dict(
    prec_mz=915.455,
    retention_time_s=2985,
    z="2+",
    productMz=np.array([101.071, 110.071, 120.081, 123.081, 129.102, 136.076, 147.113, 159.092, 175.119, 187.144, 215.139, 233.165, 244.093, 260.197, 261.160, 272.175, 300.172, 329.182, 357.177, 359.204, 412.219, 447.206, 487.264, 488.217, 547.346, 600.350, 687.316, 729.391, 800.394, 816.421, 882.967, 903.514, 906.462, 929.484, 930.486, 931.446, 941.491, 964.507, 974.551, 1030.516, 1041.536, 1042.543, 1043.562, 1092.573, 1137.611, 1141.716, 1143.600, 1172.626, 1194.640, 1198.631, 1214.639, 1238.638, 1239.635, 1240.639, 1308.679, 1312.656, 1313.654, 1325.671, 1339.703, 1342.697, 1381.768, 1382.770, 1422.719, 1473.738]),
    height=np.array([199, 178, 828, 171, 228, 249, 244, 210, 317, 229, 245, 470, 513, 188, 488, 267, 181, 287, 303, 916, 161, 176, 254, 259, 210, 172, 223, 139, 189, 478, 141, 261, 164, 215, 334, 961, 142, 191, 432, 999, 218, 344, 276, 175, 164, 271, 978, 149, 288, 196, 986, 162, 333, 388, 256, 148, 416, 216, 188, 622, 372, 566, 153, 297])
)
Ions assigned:
  175.12 y1 +R
  359.20 y3 +PS
  487.26 y4 +Q
  600.35 y5 +L
  729.39 y6 +E
  816.42 y7 +S
  931.45 y8 +D
  1030.52 y9 +V
  1143.60 y10 +L
  1214.64 y11 +A
  1342.70 y12 +Q
  1473.74 y13 +M
  244.09 b3 +GAD
  357.18 b4 +L
  488.22 b5 +M
  687.32 b7 +QA
  800.39 b8 +L
  1325.67 y12-NH3
  101.07 a2
  329.18 a4
Ranked matches:
1. GADLMQALVDSELQPSR	high, 99%
Mods: none
Elemental formula: C76H128N22O28S
Backbone bonds with an ion: 13 of 16
Measured neutral mass: 1828.895 Da
Residues the ladder does not order: G1-D3, P15-S16
Probably co-isolated: FLFNNGYADQITSVLK (2+), giving y1 147.11, y2 260.20, b2 261.16, y5 547.35, y8 903.51, y9 974.55, y10 1137.61, y11 1194.64, y12 1308.68, y13 1422.72

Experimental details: The peptides result from digestion with trypsin. The peptide ions were fragmented by HCD; the mass spectrometer was Orbitrap Exploris 480.